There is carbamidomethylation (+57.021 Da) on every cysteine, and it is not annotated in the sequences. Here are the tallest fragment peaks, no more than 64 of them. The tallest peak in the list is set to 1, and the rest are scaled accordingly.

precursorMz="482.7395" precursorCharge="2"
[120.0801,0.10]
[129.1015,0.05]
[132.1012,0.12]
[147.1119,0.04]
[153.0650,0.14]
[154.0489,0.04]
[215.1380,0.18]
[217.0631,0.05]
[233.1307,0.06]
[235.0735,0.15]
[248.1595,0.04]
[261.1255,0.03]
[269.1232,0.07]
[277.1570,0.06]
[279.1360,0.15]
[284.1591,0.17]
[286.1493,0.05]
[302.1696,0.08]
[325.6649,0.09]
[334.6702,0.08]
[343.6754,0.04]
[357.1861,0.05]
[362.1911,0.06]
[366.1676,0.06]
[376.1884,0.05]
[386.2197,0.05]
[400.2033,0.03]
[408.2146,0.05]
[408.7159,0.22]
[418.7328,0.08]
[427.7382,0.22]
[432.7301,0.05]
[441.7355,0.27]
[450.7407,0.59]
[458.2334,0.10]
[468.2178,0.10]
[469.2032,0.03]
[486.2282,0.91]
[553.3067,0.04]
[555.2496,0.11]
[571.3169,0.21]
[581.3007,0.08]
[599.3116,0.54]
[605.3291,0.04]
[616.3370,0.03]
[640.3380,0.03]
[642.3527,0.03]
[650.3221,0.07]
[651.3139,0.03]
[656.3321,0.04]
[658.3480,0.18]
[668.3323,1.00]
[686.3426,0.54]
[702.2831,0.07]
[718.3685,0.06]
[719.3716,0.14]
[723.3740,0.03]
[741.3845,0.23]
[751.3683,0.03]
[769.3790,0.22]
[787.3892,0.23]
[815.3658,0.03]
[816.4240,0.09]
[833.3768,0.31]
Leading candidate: ERAEISM[Oxidation]L
Match probability: 99%
Molecular formula: C39H69N11O15S; Intensity explained: 65%; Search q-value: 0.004; Protein: Glutathione S-transferase class-mu 26 kDa isozyme (P08515); Position in protein: 88-95; Taxon: Schistosoma japonicum; Neutral mass: 963.464 Da; Cleavage: one end was not made by the enzyme
Peak identities: 132.10 -> y1, 279.14 -> y2, 366.17 -> y3, 286.15 -> b2, 357.19 -> b3, 486.23 -> b4, 599.31 -> b5, 686.34 -> b6, 343.68 -> b6²⁺, 833.38 -> b7, 215.14 -> y2-CH4SO, 261.13 -> y2-H2O, 302.17 -> y3-CH4SO, 269.12 -> b2-NH3, 468.22 -> b4-H2O, 469.20 -> b4-NH3, 581.30 -> b5-H2O, 668.33 -> b6-H2O, 334.67 -> b6-H2O²⁺, 769.38 -> b7-CH4SO, 815.37 -> b7-H2O, 458.23 -> a4, 571.32 -> a5, 658.35 -> a6, 450.74 -> p-CH4SO²⁺, 217.06 -> int. SM[Oxidation]-H2O, 235.07 -> int. SM[Oxidation]

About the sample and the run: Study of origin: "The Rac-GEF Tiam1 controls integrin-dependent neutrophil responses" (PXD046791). The material is from Mus musculus. Conditions of this sample: material: neutrophils; treatment: fMLP; bait GST-Rac1-G15A; extract: GST-Rac1-G15A pull-down, high-pH reversed-phase fractions. Protease for the digest: trypsin. Run on Orbitrap Fusion Lumos, fragmented with HCD.